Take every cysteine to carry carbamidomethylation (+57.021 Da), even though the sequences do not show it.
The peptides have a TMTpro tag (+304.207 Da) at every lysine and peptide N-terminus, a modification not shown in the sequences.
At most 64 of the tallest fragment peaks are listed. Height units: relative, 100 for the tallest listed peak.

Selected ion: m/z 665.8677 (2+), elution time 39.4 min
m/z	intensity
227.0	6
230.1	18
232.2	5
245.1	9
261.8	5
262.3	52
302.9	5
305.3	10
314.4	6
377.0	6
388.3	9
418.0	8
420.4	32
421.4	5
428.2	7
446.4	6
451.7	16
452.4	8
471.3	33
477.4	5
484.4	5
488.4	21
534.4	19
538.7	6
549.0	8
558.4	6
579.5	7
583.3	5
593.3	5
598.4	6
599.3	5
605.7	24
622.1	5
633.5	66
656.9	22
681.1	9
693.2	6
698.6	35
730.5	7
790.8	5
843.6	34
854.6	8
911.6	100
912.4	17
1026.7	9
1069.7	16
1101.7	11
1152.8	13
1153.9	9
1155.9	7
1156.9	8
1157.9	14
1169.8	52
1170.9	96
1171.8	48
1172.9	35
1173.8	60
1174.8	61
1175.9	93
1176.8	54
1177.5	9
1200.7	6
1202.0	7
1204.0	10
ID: DGGVPLPESR, confident, 99%
Modifications: only the fixed ones
Calculated monoisotopic mass: 1329.7213 Da
Precursor mass error: -0.4 ppm
Bond coverage: 7 of 9
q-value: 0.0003
Organism: Mus musculus
Fragment ions:
y9 911.6
b4 633.5
y2 262.3
y6 698.6
b6 843.6
b1 420.4
precursor-H2O²⁺ 656.9
y4 488.4
b3 534.4
b8 1069.7
y8 854.6
b5 730.5
b2 477.4
b1 iso1 421.4

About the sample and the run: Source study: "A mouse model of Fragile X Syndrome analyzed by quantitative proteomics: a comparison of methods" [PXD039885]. The sample derives from Mus musculus. Cryopulverized cerebellum lysed by sonication, DTT/CAA, SP3 cleanup and on-bead Trypsin/LysC digestion; TMTpro labeling and high pH reverse phase fractionation; EASY-nLC 1200, 50 cm EASY-Spray column, Orbitrap Eclipse with MS2, SPS-MS3 or RTS-MS3 acquisition. Sample conditions: material: cerebellum; tmt mix: wild type and Fmr1 knockout. Proteins were proteolysed with trypsin. These are HCD spectra acquired on Orbitrap Eclipse. Low-resolution MS/MS; allow 0.5 m/z on fragment masses.